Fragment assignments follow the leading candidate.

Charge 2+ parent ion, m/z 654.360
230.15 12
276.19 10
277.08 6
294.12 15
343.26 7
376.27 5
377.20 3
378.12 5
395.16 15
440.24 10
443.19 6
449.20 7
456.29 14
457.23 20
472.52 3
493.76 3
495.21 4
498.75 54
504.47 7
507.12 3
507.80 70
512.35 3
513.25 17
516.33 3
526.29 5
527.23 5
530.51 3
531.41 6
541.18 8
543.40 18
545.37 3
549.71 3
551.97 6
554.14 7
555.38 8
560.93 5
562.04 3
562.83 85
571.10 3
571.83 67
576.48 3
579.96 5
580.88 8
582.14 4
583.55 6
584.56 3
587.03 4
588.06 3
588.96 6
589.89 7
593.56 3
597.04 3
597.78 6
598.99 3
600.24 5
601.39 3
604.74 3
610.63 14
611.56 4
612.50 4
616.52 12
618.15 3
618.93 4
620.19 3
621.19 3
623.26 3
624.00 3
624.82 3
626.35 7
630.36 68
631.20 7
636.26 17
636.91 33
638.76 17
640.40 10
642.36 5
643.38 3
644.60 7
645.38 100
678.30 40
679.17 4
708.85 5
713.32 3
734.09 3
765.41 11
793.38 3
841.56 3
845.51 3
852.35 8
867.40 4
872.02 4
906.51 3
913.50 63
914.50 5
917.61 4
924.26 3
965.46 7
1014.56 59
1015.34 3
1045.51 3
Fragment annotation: p-H2O 2+ at 645.38, b4 at 630.36, b6 at 913.50, b7 at 1014.56, y5 at 678.30, b3 at 543.40, y3 at 395.16, y2 at 294.12, b2 at 456.29, y6 at 765.41, y2-H2O at 276.19, y7 at 852.35, y8 at 965.46, b1 at 343.26, b4 isotope at 631.20, b6 isotope at 914.50, y3-NH3 at 378.12, y5 isotope at 679.17
Peptide call: [+229.1629]-ILSSPWTQF, probability 0.99
Modified residues: a TMT 6/10/11-plex tag on the N-terminus | Chemical formula: C60[13C]4H95N12[15N]O16 | Monoisotopic mass: 1306.7124 Da | Bond coverage: 6 of 8 | Peptide ends: one end was not made by the enzyme | Residues the ladder does not order: P5-W6, Q8-F9

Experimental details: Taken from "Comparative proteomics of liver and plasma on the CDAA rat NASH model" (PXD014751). Sample from Rattus norvegicus. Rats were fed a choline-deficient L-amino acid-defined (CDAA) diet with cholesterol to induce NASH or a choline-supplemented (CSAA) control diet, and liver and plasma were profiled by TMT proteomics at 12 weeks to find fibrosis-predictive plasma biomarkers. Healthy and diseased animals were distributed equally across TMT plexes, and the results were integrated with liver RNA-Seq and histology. Sample conditions: strain: Han Wistar (RjHan:WI); time: 12 weeks on diet; diet: CDAA and CSAA animals mixed in one TMT plex. Proteins were subjected to digestion with trypsin. Data were collected with CID fragmentation on Orbitrap Fusion Lumos. MS2 resolution: low (0.5 m/z tolerance).